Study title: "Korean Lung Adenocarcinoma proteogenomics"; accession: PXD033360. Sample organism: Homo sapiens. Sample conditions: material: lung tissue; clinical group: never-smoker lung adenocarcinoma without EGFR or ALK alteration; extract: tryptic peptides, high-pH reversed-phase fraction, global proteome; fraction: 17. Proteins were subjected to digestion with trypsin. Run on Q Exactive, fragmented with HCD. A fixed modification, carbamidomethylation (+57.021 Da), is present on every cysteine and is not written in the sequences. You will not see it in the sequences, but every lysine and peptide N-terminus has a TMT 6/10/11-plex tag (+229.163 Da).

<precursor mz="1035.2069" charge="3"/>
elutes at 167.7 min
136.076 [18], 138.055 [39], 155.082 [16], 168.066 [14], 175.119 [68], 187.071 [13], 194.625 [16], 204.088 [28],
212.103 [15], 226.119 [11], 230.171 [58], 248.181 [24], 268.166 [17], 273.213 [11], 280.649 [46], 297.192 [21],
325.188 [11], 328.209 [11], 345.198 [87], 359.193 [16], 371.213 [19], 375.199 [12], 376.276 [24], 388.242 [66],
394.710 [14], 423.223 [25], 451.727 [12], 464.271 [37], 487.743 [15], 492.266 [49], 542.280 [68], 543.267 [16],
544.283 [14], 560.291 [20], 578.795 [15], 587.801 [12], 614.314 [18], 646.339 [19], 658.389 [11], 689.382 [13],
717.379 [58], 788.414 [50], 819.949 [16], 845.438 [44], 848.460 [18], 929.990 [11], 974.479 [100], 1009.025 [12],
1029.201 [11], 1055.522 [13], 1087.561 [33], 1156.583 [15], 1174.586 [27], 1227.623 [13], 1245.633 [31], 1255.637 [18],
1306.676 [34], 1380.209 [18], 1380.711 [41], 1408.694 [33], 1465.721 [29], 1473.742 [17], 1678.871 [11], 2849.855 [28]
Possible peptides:
1. DFPGAAGEISAYGPGLVSIAVVQDGDGRR	99%
Mods: only the fixed ones | Chemical formula: C133[13C]4H216N37[15N]O44 | Intensity explained: 78% | Bonds covered: 16 of 28 | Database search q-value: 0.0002 | Protein match: Band 4.1-like protein 2 (EPB41L2, O43491) | Taxon: Homo sapiens | Residues the ladder does not order: P3-G4, P14-V21, V22-D24, G25-D26, G27-R28
Assigned peaks: 136.076 is imm Y; 155.082 is int(PG); 175.119 is y1+; 187.071 is int(GE); 194.625 is y3++; 212.103 is int(GPG); 226.119 is int(PGA); 230.171 is whole tag; 268.166 is int(PGL); 280.649 is y5++; 325.188 is int(GPGL); 345.198 is b1+; 371.213 is y3-NH3+; 388.242 is y3+; 451.727 is y8++; 464.271 is a2+; 492.266 is b2+; 542.280 is y5-H2O+; 543.267 is y5-NH3+; 560.291 is y5+; 646.339 is b4+; 689.382 is a5+; 717.379 is b5+; 788.414 is b6+; 819.949 is y16++; 845.438 is b7+; 848.460 is y17++; 929.990 is y18++; 974.479 is b8+; 1009.025 is y20++; 1029.201 is p-H2O+++; 1055.522 is y10-NH3+; 1087.561 is b9+; 1156.583 is b10-H2O+; 1174.586 is b10+; 1227.623 is b11-H2O+; 1245.633 is b11+; 1255.637 is y12-NH3+; 1306.676 is y27++; 1380.209 is y28++; 1380.711 is y28++ 13C; 1408.694 is b12+; 1465.721 is b13+